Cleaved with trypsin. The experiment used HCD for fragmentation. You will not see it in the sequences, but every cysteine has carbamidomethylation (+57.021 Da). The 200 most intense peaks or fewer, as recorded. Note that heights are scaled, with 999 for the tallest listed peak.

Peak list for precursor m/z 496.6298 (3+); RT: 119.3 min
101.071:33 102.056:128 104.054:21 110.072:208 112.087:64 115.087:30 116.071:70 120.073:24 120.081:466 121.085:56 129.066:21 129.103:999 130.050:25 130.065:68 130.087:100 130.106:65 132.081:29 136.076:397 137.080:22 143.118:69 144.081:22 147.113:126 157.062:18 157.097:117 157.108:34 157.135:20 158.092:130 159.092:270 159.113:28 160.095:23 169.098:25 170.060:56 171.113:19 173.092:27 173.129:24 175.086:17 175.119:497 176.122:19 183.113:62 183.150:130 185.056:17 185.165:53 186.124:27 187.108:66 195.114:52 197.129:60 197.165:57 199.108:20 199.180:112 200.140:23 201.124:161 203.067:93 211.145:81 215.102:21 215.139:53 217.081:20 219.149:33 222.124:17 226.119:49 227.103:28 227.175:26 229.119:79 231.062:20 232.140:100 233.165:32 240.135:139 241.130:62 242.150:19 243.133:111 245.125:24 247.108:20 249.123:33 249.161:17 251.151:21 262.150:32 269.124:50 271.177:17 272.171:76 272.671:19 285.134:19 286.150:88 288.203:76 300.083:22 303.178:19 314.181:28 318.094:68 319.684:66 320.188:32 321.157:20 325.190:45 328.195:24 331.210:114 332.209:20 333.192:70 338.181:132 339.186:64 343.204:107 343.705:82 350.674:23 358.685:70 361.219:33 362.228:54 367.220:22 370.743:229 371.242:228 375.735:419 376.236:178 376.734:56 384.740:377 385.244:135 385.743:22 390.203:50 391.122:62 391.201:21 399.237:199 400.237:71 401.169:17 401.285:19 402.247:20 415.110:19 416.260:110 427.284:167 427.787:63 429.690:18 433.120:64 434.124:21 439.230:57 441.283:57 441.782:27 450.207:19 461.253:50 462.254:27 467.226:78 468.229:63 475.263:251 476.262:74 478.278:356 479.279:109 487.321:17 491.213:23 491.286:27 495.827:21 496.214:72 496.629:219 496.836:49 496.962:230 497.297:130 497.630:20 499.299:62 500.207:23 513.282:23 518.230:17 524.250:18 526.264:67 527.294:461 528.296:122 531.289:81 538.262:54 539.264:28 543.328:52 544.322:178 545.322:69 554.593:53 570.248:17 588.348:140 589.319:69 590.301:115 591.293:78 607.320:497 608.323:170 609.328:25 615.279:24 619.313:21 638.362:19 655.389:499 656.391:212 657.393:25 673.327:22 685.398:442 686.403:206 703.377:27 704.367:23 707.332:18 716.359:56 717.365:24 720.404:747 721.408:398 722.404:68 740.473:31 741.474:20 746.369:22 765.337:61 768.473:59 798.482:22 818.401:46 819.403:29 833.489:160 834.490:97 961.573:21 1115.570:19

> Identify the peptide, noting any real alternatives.
REIQKILEFVGR (confident, 99%)

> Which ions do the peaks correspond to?
129.103 [VG-CO internal] | 720.404 [y6] | 655.389 [b5] | 175.119 [y1] | 607.320 [y5] | 120.081 [F immonium] | 527.294 [b4] | 375.735 [b6-H2O(2+)] | 721.408 [y6 iso1] | 384.740 [b6(2+)] | 478.278 [y4] | 496.962 [precursor(3+) iso1] | 496.629 [precursor(3+)] | 656.391 [b5 iso1] | 399.237 [b3] | 376.236 [b6-H2O(2+) iso1] | 608.323 [y5 iso1] | 833.489 [y7] | 385.244 [b6(2+) iso1] | 497.297 [precursor(3+) iso2] | 158.092 [y1-NH3] | 102.056 [E immonium] | 528.296 [b4 iso1] | 157.097 [VG internal] | 331.210 [y3] | 199.180 [IL-CO internal] | 243.133 [EI internal] | 479.279 [y4 iso1] | 232.140 [y2] | 834.490 [y7 iso1] | 286.150 [b2] | 400.237 [b3 iso1] | 319.684 [b5-NH3(2+)] | 112.087 [R-NH3 immonium] | 499.299 [a4] | 768.473 [b6] | 441.283 [b7(2+)] | 121.085 [F immonium iso1] | 376.734 [b6-H2O(2+) iso2] | 215.139 [EI-CO internal] | 390.203 [LEF internal] | 461.253 [y4-NH3] | 269.124 [b2-NH3] | 157.108 [y1-H2O] | 101.071 [Q immonium] | 320.188 [b5-NH3(2+) iso1] | 314.181 [y3-NH3] | 441.782 [b7(2+) iso1] | 462.254 [y4-NH3 iso1] | 703.377 [y6-NH3] | 227.175 [IL internal] | 609.328 [y5 iso2] | 657.393 [b5 iso2] | 328.195 [b5(2+)] | 385.743 [b6(2+) iso2] | 497.630 [precursor(3+) iso3] | 638.362 [b5-NH3] | 176.122 [y1 iso1] | 242.150 [IQ internal]

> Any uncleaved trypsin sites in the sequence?
Missed sites: 2, after R1 and K5.

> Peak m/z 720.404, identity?
m/z: 720.404 | Ion: y6 | Description: the last 6 residues (LEFVGR), charge 1+